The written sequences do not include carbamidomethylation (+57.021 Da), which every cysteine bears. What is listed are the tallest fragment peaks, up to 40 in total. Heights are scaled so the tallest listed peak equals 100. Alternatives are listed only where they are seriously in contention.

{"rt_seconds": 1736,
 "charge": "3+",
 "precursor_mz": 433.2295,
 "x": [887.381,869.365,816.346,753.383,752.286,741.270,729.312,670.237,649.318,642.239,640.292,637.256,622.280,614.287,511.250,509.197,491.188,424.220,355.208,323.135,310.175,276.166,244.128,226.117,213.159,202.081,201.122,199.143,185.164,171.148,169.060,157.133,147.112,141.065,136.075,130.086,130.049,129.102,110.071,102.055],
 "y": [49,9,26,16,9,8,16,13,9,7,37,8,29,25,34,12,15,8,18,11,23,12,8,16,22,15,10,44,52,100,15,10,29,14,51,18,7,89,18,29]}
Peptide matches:
- VVVIASDGSDHAK [99%]
Modified residues: none
Mass error: -0.5 ppm
Intensity explained: 48%
Source protein: UspA domain-containing protein (MEDL_42557, A0A8S3TL51)
Residues: 7-19
Organism: Mytilus edulis
Observed mass: 1296.667 Da
Assignments:
| m/z | ion |
|---|---|
| 171.148 | a2 |
| 129.102 | y1-H2O |
| 887.381 | y9 |
| 199.143 | b2 |
| 147.112 | y1 |
| 816.346 | y8 |
| 614.287 | y6 |
| 355.208 | y3 |
| 110.071 | immonium H |
| 130.086 | y1-NH3 |
| 729.312 | y7 |
| 201.122 | y2-NH3 |
| 869.365 | y9-H2O |

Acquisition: This one is from Mytilus edulis. Recorded for this sample: material: digestive gland mitochondria; extract: phosphoprotein enrichment; treatment: normoxic control. The protease here was trypsin. Analysis was carried out on Q Exactive.